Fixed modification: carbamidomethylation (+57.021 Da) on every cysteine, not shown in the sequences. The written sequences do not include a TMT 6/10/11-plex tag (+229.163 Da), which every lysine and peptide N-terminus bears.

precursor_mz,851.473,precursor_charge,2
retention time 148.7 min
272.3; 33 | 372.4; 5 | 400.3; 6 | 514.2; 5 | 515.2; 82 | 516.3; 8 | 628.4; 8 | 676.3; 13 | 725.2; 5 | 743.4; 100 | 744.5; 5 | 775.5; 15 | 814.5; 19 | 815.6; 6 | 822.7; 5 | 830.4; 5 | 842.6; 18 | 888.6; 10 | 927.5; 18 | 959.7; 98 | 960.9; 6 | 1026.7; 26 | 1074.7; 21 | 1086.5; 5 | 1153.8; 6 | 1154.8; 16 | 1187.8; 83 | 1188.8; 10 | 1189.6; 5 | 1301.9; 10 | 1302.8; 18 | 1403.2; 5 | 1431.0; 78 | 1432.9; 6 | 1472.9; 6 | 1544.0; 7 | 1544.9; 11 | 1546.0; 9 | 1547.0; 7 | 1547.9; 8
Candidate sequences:
* GLDLDALVQFEPR (99%)
Mods: only the fixed ones
Theoretical neutral mass: 1700.9300 Da
Share of listed intensity explained: 88%
From protein: Nuclear pore complex protein Nup98-Nup96 (PAPYR_6845, A0ABQ8ULG2)
Position in protein: 1190-1202
Residues the ladder does not order: G1-L2, P12-R13
Fragment assignments: 272.3 = y2 | 372.4 = a2 | 400.3 = b2 | 515.2 = b3 | 516.3 = b3 M+1 | 628.4 = b4 | 676.3 = y5 | 743.4 = b5 | 744.5 = b5 M+1 | 775.5 = y6 | 814.5 = b6 | 815.6 = b6 M+1 | 842.6 = prec-H2O++ | 888.6 = y7 | 927.5 = b7 | 959.7 = y8 | 960.9 = y8 M+1 | 1026.7 = b8 | 1074.7 = y9 | 1154.8 = b9 | 1187.8 = y10 | 1188.8 = y10 M+1 | 1301.9 = b10 | 1302.8 = y11 | 1431.0 = b11

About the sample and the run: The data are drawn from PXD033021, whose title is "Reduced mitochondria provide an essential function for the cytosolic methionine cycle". The specimen is from Paratrimastix pyriformis. Proteolytic enzyme: trypsin. Fragmentation: CID; instrument: Orbitrap Fusion. Fragments were measured at unit resolution, so match them within 0.5 m/z.